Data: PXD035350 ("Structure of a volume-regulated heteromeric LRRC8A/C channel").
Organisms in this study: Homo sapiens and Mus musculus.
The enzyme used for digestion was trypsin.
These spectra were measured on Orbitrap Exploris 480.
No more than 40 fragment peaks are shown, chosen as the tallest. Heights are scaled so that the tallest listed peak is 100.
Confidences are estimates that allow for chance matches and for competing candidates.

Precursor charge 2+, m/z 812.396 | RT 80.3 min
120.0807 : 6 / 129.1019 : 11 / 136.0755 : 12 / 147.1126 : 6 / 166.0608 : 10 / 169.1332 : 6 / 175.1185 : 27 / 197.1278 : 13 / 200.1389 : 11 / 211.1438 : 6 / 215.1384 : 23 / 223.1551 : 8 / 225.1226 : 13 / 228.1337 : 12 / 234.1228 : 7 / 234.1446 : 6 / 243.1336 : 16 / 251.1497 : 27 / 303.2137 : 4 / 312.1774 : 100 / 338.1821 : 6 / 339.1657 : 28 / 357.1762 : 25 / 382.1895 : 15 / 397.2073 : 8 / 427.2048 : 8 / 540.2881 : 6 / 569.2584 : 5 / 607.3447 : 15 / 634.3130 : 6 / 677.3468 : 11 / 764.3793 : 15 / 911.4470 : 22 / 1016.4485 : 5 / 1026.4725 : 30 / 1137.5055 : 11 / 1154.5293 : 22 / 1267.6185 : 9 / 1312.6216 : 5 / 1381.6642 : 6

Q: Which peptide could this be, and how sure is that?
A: ELNLQDFSHLDHR (0.99)

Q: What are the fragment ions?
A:
* 175.12 = y1
* 312.18 = y2
* 427.20 = y3
* 540.29 = y4
* 677.35 = y5
* 764.38 = y6
* 911.45 = y7
* 1026.47 = y8
* 1154.53 = y9
* 1267.62 = y10
* 634.31 = y10++
* 1381.66 = y11
* 243.13 = b2
* 357.18 = b3
* 1312.62 = b11
* 1137.51 = y9-NH3
* 569.26 = y9-NH3++
* 225.12 = b2-H2O
* 339.17 = b3-H2O
* 215.14 = a2
* 200.14 = int(LN-CO)
* 223.16 = int(HL-CO)
* 228.13 = int(LN)
* 251.15 = int(HL)
* 338.18 = int(SHL)
* 120.08 = Imm-F

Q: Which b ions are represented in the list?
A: b2, b3 and b11.